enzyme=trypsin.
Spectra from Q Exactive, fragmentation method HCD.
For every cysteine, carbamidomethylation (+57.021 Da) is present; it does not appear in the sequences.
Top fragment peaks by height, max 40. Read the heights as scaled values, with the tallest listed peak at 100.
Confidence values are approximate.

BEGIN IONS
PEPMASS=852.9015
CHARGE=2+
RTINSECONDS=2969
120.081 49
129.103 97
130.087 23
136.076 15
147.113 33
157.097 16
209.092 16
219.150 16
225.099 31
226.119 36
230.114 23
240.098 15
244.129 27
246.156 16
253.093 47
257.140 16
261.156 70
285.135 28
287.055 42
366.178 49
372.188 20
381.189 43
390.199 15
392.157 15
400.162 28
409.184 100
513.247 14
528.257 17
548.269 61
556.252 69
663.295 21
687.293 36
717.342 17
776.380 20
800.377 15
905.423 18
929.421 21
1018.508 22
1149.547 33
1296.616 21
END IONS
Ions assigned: 147.113 -> y1, 261.156 -> y2, 390.199 -> y3, 548.269 -> y5, 663.295 -> y6, 776.380 -> y7, 905.423 -> y8, 1018.508 -> y9, 1149.547 -> y10, 1296.616 -> y11, 717.342 -> y12 2+, 157.097 -> b1, 409.184 -> b3, 556.252 -> b4, 687.293 -> b5, 800.377 -> b6, 929.421 -> b7, 130.087 -> y1-NH3, 372.188 -> y3-H2O, 129.103 -> a1, 244.129 -> a2, 381.189 -> a3, 528.257 -> a4, 225.099 -> internal DH-CO, 253.093 -> internal DH, 257.140 -> internal HF-CO, 285.135 -> internal HF, 400.162 -> internal DHF, 120.081 -> imm(F)
Suggested sequence: [Carbamyl]-IDHFMLELDGTENK
Conf.: 90%
Mods: carbamylation on the N-terminus
Chemical formula: C73H113N19O26S
Monoisotopic mass: 1703.7825 Da
Precursor mass error: +3.5 ppm
Matched intensity: 80%
Cleavages seen: 12 of 13